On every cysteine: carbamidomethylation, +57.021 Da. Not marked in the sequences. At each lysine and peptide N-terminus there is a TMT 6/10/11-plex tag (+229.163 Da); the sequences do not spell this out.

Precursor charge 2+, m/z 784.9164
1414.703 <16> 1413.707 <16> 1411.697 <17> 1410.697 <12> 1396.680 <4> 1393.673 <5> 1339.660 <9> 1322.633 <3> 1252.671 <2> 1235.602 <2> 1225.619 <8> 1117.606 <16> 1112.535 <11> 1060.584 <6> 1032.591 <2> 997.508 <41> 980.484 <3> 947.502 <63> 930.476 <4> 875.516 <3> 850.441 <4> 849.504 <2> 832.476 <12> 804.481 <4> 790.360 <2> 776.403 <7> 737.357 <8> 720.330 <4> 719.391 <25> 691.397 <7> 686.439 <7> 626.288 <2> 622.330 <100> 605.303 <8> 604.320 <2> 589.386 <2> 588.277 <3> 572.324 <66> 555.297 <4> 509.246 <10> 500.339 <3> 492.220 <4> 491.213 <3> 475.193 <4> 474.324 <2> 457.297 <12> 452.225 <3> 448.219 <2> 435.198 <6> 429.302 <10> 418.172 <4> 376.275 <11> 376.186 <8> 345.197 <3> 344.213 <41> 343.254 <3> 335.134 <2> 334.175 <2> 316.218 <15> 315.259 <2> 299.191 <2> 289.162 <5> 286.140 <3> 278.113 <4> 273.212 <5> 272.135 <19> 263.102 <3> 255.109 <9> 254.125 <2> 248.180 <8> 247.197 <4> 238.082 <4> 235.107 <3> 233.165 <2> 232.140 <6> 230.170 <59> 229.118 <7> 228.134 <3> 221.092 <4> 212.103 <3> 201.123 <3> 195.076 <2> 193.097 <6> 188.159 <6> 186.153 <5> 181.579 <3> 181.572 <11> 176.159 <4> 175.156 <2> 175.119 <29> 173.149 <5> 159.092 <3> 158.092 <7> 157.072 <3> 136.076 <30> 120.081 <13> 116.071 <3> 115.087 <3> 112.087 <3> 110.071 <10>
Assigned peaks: 175.119 y1, 289.162 y2, 452.225 y3, 509.246 y4, 622.330 y5, 737.357 y6, 850.441 y7, 997.508 y8, 1112.535 y9, 1225.619 y10, 344.213 b1, 457.297 b2, 572.324 b3, 719.391 b4, 832.476 b5, 947.502 b6, 1060.584 b7, 1117.606 b8, 158.092 y1-17, 272.135 y2-17, 435.198 y3-17, 492.220 y4-17, 605.303 y5-17, 720.330 y6-17, 980.484 y8-17, 555.297 b3-17, 930.476 b6-17, 316.218 a1, 429.302 a2, 691.397 a4, 804.481 a5, 1032.591 a7, 776.403 precursor-17^2, 193.097 internal GY-28, 201.123 internal LD-28, 221.092 internal GY, 229.118 internal LD, 235.107 internal DF-28, 263.102 internal DF, 278.113 internal YN, 286.140 internal DLG, 334.175 internal LGY, 335.134 internal GYN, 376.186 internal LDF, 448.219 internal LGYN, 491.213 internal DFLD, 112.087 imm. R-17, 120.081 imm. F, 136.076 imm. Y, 230.170 tag ion
Likeliest peptide: NLDFLDLGYNR
Match confidence: very high, 99%
Alternative assignments: none
Modified residues: only the fixed ones
Monoisotopic mass: 1567.8197 Da
Error: -1.0 ppm
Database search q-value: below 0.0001
Protein's organism: Mus musculus
Order not shown by the fragments: none

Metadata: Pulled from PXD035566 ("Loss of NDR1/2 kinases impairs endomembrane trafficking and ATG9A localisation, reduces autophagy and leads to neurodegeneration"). Sample organism: Mus musculus. Recorded for this sample: strain: C57BL/6J background; material: hippocampus; time: postnatal day 20; extract: total proteome (phospho-enrichment flow-through), high-pH reversed-phase fraction; tmt mix: 5 control and 5 Ndr1/2 double knockout hippocampi; fraction: high-pH fraction 4. Cleaved with trypsin. The mass spectrometer used was Orbitrap Eclipse, with HCD as the fragmentation method.